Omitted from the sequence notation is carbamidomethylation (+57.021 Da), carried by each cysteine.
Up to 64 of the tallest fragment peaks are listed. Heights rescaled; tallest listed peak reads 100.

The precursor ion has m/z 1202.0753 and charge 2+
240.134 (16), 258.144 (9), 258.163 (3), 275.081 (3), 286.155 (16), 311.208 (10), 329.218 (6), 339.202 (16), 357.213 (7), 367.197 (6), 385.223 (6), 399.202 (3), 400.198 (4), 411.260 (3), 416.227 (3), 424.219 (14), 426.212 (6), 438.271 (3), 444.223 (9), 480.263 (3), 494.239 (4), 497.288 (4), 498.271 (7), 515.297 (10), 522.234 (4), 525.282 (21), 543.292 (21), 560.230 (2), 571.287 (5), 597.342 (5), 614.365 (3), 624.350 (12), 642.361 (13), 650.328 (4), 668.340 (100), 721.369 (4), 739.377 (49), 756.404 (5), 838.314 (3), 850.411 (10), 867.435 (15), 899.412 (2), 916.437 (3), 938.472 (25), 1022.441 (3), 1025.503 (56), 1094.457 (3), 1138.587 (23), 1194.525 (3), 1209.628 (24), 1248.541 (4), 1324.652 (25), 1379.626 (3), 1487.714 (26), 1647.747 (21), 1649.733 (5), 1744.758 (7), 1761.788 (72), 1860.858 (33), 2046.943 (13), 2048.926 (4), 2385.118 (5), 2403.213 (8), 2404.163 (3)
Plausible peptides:
* VGTVWVNCYDALSAQAPFGGYK, probability 99%
Mods: only the fixed ones | Monoisotopic mass: 2402.1365 Da | Error: -0.2 ppm | Bonds covered: 17 of 21 | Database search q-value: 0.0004 | From protein: Aldehyde dehydrogenase domain-containing protein (NEMVEDRAFT_v1g179476, A7RLS5) | Residues: 471-492 | Protein's organism: Nematostella vectensis | Precursor neutral mass: 2402.136 Da | Residues whose order the peaks leave open: V1-T3, G20-K22
Peak annotations:
y6: 668.340
y16: 1761.788
y10: 1025.503
y7: 739.377
y17: 1860.858
y14: 1487.714
y13: 1324.652
y9: 938.472
y12: 1209.628
y11: 1138.587
b5: 543.292
b5-H2O: 525.282
y15: 1647.747
b3-H2O: 240.134
int(VW): 286.155
b4-H2O: 339.202
y8: 867.435
y4: 424.219
y18: 2046.943
b6: 642.361
b6-H2O: 624.350
a5: 515.297
y8-NH3: 850.411
b3: 258.144
int(GTVW): 444.223
y16-NH3: 1744.758
b4: 357.213
y3: 367.197
a4: 329.218
int(VWV): 385.223
y5: 571.287
b7: 756.404
int(WVN): 400.198
int(PFGGY): 522.234
b11-NH3: 1248.541
a6: 614.365
b10: 1194.525
b8: 916.437
int(NC): 275.081
b8-NH3: 899.412
int(WVNC): 560.230

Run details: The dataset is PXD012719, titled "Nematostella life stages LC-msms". The specimen is from Nematostella vectensis. The enzyme used for digestion was trypsin. MS instrument: Q Exactive. Fragment peaks have been charge-reduced to 1+ wherever their charge could be determined.